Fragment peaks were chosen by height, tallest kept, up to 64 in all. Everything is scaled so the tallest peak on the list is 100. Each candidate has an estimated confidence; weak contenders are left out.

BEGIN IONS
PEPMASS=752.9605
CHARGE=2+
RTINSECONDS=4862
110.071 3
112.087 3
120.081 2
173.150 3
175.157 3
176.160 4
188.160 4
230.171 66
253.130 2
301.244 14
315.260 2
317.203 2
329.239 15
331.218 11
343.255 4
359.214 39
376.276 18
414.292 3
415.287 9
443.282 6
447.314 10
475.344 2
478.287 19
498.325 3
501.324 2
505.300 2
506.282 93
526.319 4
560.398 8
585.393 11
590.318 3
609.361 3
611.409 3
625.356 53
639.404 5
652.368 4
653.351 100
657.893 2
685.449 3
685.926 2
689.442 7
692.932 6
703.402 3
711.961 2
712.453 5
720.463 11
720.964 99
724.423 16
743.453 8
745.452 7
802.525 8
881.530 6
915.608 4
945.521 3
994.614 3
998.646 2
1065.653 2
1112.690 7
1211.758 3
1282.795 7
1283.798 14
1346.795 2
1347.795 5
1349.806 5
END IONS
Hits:
1. [+229.1629]-VNM[+15.9949]ILELAK[+229.1629]: fairly high, 90%
Elemental formula: C62[13C]8H123N13[15N]2O18S
Theoretical neutral mass: 1503.9100 Da
Explained intensity: 39%
Cleavages seen: 8 of 8
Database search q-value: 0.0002
Explained peaks: intact tag (230.171), a1 (301.244), b1 (329.239), y1 (376.276), a2 (415.287), b2 (443.282), y2 (447.314), b3-CH4SO (526.319), y3 (560.398), b3 (590.318), b4-CH4SO (639.404), y4 (689.442), b4 (703.402), parent-CH4SO++ (720.964), y5 (802.525), b6-CH4SO (881.530), y6 (915.608), b6 (945.521), b7-CH4SO (994.614), y7-CH4SO (998.646), b8-CH4SO (1065.653), y8-CH4SO (1112.690)

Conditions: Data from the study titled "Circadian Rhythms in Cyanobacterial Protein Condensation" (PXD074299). Taxonomy: Synechococcus elongatus PCC 7942 = FACHB-805. Sample conditions: strain: PCC 7942; time: dusk; extract: insoluble pellet fraction. The sample was digested using trypsin. Acquisition details: instrument Orbitrap Fusion Lumos, fragmentation HCD.